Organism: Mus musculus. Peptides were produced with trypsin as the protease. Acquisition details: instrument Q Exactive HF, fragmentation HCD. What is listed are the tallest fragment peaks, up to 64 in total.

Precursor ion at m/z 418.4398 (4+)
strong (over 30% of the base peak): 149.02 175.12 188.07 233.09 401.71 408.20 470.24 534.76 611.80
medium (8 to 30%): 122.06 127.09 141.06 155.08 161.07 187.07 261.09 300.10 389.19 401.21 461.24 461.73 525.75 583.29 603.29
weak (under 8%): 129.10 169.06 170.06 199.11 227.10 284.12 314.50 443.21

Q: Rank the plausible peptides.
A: MEGMGPEHSSARPER
P(correct): 99%
Lower-ranked matches: none

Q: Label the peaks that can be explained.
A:
470.24  y8++
611.80  y11++
401.71  y7++
408.20  y11+++
233.09  a2
534.76  y9++
175.12  y1
583.29  y10++
389.19  y10+++
300.10  b3-H2O
127.09  GP-CO internal
401.21  y3
525.75  y9-H2O++
155.08  GP internal
261.09  b2
461.24  y8-H2O++
603.29  y11-NH3++
461.73  y8-NH3++
187.07  EG internal
199.11  PE-CO internal
227.10  PE internal
284.12  GPE internal
169.06  EG-H2O internal

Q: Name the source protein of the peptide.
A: 2-oxoglutarate dehydrogenase complex component E1 (Ogdh, Q60597), residues 783 to 797 (other genes whose proteins hold it: 1).

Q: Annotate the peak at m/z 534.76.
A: Assignment for m/z 534.76: y9++, i.e. the last 9 residues (EHSSARPER), charge 2+.